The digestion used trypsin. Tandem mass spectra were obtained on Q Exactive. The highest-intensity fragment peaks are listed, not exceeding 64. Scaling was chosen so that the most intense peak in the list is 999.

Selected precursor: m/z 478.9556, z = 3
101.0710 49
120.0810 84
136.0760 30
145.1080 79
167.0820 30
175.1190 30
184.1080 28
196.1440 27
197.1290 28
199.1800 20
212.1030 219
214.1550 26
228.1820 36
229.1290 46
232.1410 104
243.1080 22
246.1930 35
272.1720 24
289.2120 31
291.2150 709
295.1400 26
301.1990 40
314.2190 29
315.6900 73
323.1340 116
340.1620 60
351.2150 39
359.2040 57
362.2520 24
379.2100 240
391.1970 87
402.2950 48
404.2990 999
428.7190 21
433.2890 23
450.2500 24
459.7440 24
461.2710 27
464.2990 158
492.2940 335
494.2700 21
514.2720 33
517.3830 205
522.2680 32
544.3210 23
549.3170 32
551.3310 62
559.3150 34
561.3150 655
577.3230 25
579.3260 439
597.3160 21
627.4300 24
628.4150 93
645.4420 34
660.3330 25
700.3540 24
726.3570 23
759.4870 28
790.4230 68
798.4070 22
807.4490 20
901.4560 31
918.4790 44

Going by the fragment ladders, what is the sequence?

Precursor: m/z 478.9556; charge: 3+; neutral mass: 1433.845 Da.

y series, C-terminal residue first, counted from water plus a proton (19.018):
y1 291.2150: +272.1972 = K(+144.10)
y2 404.2990: +113.0840 = L/I
y3 517.3830: +113.0840 = L/I
y4 645.4420: +128.0590 = Q
y5 759.4870: +114.0450 = N
Between the last y ion and the whole peptide (MH+): 675.37 = a stretch that the mass alone does not identify

b ladder, read from the N-terminal end, beginning with a proton (1.007):
b1 232.1410: +231.1337 = S with the terminal +144.10
b2 379.2100: +147.0690 = F
b3 492.2940: +113.0840 = L/I
b4 579.3260: +87.0320 = S
b6 790.4230: +211.0970 = a gap (could be N + P, in either order)
b7 918.4790: +128.0560 = Q
From the final b ion to the whole peptide (MH+ minus water): 498.36 = a stretch that the mass alone does not identify

From b 579.3260, y 759.4870 and the neutral mass: 97.05 = P

The match is the peptide [iTRAQ4plex]-SFLSPNQILK[iTRAQ4plex]. Its calculated mass is 1433.849 Da. The steps do not tell L from I, so the letters chosen there are not shown by the ladders.

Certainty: 0.99
Peaks accounted for: y2 at 404.2990, y1 at 291.2150, b4-H2O at 561.3150, b4 at 579.3260, b3 at 492.2940, b2 at 379.2100, internal PN at 212.1030, y3 at 517.3830, a3 at 464.2990, b1 at 232.1410, y4-NH3 at 628.4150, F immonium at 120.0810, tag ion at 145.1080, b6 at 790.4230, a4 at 551.3310, internal PNQ at 340.1620, Q immonium at 101.0710, b7 at 918.4790, a2 at 351.2150, y4 at 645.4420, b7-NH3 at 901.4560, internal PN-CO at 184.1080, y5 at 759.4870, y4-H2O at 627.4300, internal NQ at 243.1080